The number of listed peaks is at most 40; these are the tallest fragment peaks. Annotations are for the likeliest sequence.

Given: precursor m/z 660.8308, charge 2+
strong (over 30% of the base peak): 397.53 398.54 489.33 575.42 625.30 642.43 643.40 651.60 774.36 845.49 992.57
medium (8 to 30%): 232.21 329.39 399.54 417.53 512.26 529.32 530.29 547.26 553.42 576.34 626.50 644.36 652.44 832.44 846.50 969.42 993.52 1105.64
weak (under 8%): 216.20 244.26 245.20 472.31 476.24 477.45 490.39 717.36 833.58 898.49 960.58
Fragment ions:
| m/z | ion |
|---|---|
| 216.20 | b2 |
| 232.21 | y2 |
| 329.39 | b3 |
| 472.31 | y5-17 |
| 476.24 | b4 |
| 489.33 | y5 |
| 490.39 | y5 13C |
| 529.32 | b5-18 |
| 547.26 | b5 |
| 553.42 | y11^2+ |
| 642.43 | b6-18 |
| 643.40 | b6-17 or y7-18 |
| 651.60 | precursor-18^2+ |
| 717.36 | b7 |
| 774.36 | y8 |
| 832.44 | b8 |
| 833.58 | b8 13C |
| 845.49 | y9 |
| 846.50 | y9 13C |
| 960.58 | b10 |
| 992.57 | y10 |
| 993.52 | y10 13C |
| 1105.64 | y11 |
Interpretation: TNIFALGDGAEGR
P(correct): 0.99
Modified residues: none
Molecular formula: C56H89N17O20
Matched intensity: 60%
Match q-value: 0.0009
Species: Synechocystis sp.
Neutral mass: 1319.647 Da

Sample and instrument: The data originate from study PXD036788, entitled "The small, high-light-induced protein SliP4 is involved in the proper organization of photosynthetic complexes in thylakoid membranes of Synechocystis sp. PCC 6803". In terms of species, the sample is from Synechocystis sp. PCC 6803. Protease for the digest: trypsin. The mass spectrometer was LTQ Orbitrap Velos. Fragment masses are of low resolution, good to about 0.5 m/z.